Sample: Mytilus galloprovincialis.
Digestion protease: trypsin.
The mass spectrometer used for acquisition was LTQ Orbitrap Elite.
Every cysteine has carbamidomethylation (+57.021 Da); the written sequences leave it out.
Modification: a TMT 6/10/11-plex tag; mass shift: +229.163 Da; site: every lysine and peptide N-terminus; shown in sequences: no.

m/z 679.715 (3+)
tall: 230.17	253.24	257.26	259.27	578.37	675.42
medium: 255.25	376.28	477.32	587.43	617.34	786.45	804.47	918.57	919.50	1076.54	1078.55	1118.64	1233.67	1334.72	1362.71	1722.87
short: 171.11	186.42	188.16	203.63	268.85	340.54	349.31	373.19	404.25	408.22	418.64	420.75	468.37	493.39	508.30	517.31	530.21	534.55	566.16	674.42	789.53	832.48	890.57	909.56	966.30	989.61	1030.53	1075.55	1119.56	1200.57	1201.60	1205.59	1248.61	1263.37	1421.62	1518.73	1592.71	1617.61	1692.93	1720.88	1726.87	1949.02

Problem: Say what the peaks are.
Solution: 230.17: whole tag, 376.28: y1, 477.32: y2, 578.37: y3, 587.43: b1, 617.34: b7(2+), 675.42: y4, 786.45: y5-18, 789.53: b3, 804.47: y5, 890.57: a4, 918.57: b4, 919.50: y6, 989.61: b5, 1030.53: y7-18, 1118.64: b6, 1119.56: y8, 1233.67: b7, 1248.61: y9, 1334.72: a8, 1362.71: b8

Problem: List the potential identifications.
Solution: {"KTTEAEDEPTTK": 0.99}